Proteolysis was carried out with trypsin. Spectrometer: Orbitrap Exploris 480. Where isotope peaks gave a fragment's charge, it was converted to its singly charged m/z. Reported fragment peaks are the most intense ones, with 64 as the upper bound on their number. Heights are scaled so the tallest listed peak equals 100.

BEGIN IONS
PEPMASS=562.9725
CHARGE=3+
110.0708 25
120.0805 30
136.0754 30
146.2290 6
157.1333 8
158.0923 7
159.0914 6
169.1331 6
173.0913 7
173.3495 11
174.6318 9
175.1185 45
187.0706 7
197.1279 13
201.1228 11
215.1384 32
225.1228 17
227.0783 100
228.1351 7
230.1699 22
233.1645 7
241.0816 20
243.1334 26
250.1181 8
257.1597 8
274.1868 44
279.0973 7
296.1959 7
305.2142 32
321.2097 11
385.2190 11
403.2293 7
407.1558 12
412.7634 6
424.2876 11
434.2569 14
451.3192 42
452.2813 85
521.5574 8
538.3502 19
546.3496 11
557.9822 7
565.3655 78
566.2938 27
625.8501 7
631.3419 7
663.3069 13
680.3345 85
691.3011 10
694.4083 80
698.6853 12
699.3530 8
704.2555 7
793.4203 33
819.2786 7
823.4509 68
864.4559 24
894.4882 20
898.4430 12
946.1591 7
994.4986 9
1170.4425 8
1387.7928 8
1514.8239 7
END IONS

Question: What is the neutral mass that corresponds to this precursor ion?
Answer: Neutral mass = 3 × (m/z − 1.00728) = 1685.896 Da.

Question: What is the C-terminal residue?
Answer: Arginine (R)

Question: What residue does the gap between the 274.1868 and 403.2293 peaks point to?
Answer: The gap equals 129.0425 and corresponds to glutamate (E), which has a residue mass of 129.0426.

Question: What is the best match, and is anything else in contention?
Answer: (tmtpro)-FLEEAINYEVR
Reliability: confident

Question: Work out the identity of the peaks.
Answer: 120.0805 (immonium F); 136.0754 (immonium Y); 158.0923 (y1-NH3); 175.1185 (y1); 215.1384 (internal LE-CO); 225.1228 (internal LE-H2O); 228.1351 (internal IN); 243.1334 (internal LE); 257.1597 (y2-NH3); 274.1868 (y2); 305.2142 (whole tag); 385.2190 (y3-H2O); 403.2293 (y3); 407.1558 (internal NYE); 424.2876 (a1); 452.2813 (b1); 565.3655 (b2); 566.2938 (y4); 663.3069 (y5-NH3); 680.3345 (y5); 694.4083 (b3); 793.4203 (y6); 823.4509 (b4); 864.4559 (y7); 894.4882 (b5)

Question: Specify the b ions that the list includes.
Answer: b1, b2, b3, b4 and b5.

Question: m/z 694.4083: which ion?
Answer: At m/z 694.4083: b3, corresponding to the first 3 residues (FLE), charge 1+.

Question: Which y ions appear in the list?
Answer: y1, y2, y3, y4, y5, y6 and y7.